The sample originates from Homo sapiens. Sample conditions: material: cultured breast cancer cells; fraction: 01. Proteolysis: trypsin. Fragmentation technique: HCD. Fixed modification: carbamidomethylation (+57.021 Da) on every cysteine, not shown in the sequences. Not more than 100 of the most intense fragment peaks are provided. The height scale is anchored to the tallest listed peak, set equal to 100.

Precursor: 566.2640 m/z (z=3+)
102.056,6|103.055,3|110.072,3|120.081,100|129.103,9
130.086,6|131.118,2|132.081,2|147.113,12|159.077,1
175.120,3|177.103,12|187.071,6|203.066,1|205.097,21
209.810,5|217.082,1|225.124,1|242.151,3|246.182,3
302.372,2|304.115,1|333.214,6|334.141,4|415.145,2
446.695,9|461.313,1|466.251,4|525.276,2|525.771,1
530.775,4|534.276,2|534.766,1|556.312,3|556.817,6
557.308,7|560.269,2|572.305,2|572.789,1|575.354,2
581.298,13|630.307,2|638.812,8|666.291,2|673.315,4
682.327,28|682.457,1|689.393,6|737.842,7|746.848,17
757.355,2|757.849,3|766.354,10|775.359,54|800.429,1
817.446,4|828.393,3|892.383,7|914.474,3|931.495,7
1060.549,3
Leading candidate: FGESDTENQNNKSVK
Confidence: 99%
Could also be: nothing close
PTMs: none; Monoisotopic mass: 1695.7700 Da; Intensity explained: 82%; Bonds covered: 14 of 14
Annotation: 102.056 immonium E | 120.081 immonium F | 129.103 y1-H2O | 130.086 y1-NH3 | 147.113 y1 | 159.077 internal GE-CO | 177.103 a2 | 187.071 internal GE | 203.066 internal SD | 205.097 b2 | 217.082 internal ES | 246.182 y2 | 304.115 internal SDT | 333.214 y3 | 334.141 b3 | 461.313 y4 | 466.251 y8^2 | 530.775 y9^2 | 572.789 y10-NH3^2 | 575.354 y5 | 581.298 y10^2 | 638.812 y11^2 | 673.315 y12-H2O^2 | 682.327 y12^2 | 689.393 y6 | 737.842 y13-H2O^2 | 746.848 y13^2 | 766.354 y14-H2O^2 | 775.359 y14^2 | 800.429 y7-NH3 | 817.446 y7 | 914.474 y8-NH3 | 931.495 y8 | 1060.549 y9